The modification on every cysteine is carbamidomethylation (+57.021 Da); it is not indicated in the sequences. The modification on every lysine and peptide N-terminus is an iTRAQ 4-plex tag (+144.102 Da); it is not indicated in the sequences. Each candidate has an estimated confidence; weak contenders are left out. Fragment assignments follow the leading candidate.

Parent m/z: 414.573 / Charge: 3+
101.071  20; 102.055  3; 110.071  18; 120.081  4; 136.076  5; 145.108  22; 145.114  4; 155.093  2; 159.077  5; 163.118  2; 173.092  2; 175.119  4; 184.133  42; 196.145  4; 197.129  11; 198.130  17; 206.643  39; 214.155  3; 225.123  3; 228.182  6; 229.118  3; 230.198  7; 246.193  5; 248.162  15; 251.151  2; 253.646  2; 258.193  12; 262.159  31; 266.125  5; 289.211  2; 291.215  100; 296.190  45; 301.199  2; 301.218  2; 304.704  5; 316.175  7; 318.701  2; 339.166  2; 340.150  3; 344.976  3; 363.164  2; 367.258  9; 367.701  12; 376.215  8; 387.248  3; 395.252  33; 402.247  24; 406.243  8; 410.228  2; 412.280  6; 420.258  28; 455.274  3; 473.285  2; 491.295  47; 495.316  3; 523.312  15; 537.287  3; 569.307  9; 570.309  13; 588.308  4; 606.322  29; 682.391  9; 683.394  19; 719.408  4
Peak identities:
  101.071 imm. Q
  102.055 imm. E
  110.071 imm. H
  145.108 tag ion
  198.130 b2^2
  229.118 int LD
  230.198 a1
  253.646 b3-NH3^2
  258.193 b1
  262.159 b3^2
  266.125 int HQ
  291.215 y1
  318.701 b4^2
  367.258 a2
  367.701 b5-NH3^2
  376.215 b5^2
  395.252 b2
  402.247 y2-H2O
  420.258 y2
  473.285 y3-H2O
  491.295 y3
  495.316 a3
  523.312 b3
  588.308 y4-H2O
  606.322 y4
  719.408 y5
What it could be:
1. LHQLDAEK (99%)
Modifications: only the fixed ones; Chemical formula: C49[13C]6H92N14[15N]2O16; Monoisotopic mass: 1240.7019 Da; Matched intensity: 60%; Bonds covered: 7 of 7; Organism: Mus musculus; Neutral mass: 1240.697 Da; Order taken from the database: none

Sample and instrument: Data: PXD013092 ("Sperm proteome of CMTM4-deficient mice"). Biological source: Mus musculus. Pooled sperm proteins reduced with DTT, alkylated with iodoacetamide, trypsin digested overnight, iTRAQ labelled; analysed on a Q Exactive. The sample: material: sperm; itraq mix: Cmtm4 knockout and wild type. The protein sample was treated with trypsin for digestion. Recorded on Q Exactive.